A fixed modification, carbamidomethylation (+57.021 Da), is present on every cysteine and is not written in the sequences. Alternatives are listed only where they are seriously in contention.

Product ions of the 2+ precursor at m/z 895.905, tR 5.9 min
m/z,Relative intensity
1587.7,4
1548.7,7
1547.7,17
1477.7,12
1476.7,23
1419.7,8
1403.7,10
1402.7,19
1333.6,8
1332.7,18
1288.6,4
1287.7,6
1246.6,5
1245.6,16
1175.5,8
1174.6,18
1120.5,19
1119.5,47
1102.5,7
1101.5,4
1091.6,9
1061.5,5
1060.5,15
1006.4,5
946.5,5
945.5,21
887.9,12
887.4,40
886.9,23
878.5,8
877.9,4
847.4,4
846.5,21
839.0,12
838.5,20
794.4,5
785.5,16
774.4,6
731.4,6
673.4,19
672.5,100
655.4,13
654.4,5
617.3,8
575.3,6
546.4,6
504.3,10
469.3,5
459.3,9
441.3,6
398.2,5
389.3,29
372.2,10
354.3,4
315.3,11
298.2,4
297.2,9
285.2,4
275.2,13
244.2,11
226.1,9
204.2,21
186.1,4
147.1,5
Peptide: DKAGSSANDCLPADNAGK (very strong, 99%)
Mods: only the fixed ones
Formula: C70H115N23O30S
Monoisotopic mass: 1789.7901 Da
Intensity explained: 89%
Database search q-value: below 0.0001
Protein match: Multifunctional fusion protein (rpo1C, A9A460)
Residues: 706-723
Organism: Nitrosopumilus maritimus
Observed mass: 1789.795 Da
Order not shown by the fragments: none
Matched peaks:
* 147.1 = y1
* 204.2 = y2
* 275.2 = y3
* 389.3 = y4
* 504.3 = y5
* 575.3 = y6
* 672.5 = y7
* 785.5 = y8
* 945.5 = y9
* 1060.5 = y10
* 1174.6 = y11
* 1245.6 = y12
* 1332.7 = y13
* 1419.7 = y14
* 1476.7 = y15
* 1547.7 = y16
* 774.4 = y16(2+)
* 838.5 = y17(2+)
* 244.2 = b2
* 315.3 = b3
* 372.2 = b4
* 459.3 = b5
* 546.4 = b6
* 617.3 = b7
* 731.4 = b8
* 846.5 = b9
* 1006.4 = b10
* 1119.5 = b11
* 1287.7 = b13
* 1402.7 = b14
* 1587.7 = b16
* 794.4 = b16(2+)
* 186.1 = y2-18
* 654.4 = y7-18
* 655.4 = y7-17
* 226.1 = b2-18
* 297.2 = b3-18
* 354.3 = b4-18
* 441.3 = b5-18
* 1101.5 = b11-18
* 1102.5 = b11-17
* 1091.6 = a11
* 886.9 = parent-18(2+)
* 673.4 = y7 isotope
* 847.4 = b9 isotope
* 946.5 = y9 isotope
* 1061.5 = y10 isotope
* 1120.5 = b11 isotope
* 1175.5 = y11 isotope
* 1246.6 = y12 isotope
* 1288.6 = b13 isotope
* 1333.6 = y13 isotope
* 1403.7 = b14 isotope
* 1477.7 = y15 isotope
* 1548.7 = y16 isotope

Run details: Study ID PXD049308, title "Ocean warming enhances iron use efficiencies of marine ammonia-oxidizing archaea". Taxon: Nitrosopumilus maritimus SCM1. Experimental condition: strain: SCM1; material: whole cells; medium: trace metal clean medium with 1 mM ammonia. Protein cleavage by trypsin. The instrument in this experiment was Orbitrap Fusion. MS2 resolution: low (0.5 m/z tolerance).